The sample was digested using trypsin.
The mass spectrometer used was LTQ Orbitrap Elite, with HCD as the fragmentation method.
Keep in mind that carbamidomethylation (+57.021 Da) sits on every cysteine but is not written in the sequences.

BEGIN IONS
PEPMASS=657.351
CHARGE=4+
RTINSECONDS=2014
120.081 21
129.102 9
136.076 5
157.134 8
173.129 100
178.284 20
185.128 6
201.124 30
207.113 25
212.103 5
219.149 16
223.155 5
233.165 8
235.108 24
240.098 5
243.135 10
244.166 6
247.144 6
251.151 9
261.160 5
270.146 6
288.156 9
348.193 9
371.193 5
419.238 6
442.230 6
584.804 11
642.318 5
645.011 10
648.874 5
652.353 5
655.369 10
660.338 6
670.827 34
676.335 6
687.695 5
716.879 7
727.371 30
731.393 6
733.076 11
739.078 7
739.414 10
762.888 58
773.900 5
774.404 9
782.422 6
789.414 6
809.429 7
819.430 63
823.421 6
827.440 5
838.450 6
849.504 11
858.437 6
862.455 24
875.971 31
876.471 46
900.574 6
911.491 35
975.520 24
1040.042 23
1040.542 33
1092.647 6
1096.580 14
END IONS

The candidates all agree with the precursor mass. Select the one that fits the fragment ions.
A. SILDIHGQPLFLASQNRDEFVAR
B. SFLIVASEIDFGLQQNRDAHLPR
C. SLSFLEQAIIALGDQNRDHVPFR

Answer C: SLSFLEQAIIALGDQNRDHVPFR. Number of matched b and y ions: 2 for A, 2 for B and 18 for C.

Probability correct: 0.99
Assigned peaks: y3+ at 419.238 | y5+ at 655.369 | y8+ at 1040.542 | y9++ at 584.804 | y10++ at 642.318 | y11++ at 670.827 | y12++ at 727.371 | y13++ at 762.888 | y14++ at 819.430 | y15++ at 875.971 | y16++ at 911.491 | y17++ at 975.520 | y18++ at 1040.042 | y19++ at 1096.580 | y19+++ at 731.393 | y21+++ at 809.429 | b2+ at 201.124 | b3+ at 288.156 | b3-H2O+ at 270.146 | b8-H2O+ at 858.437 | a2+ at 173.129 | int. AI-CO at 157.134 | int. AI at 185.128 | int. SF-CO at 207.113 | int. FL-CO at 233.165 | int. SF at 235.108 | int. LE at 243.135 | int. FL at 261.160 | int. LSF at 348.193 | int. LEQ at 371.193 | int. LEQA at 442.230 | immonium F at 120.081 | y15++ isotope at 876.471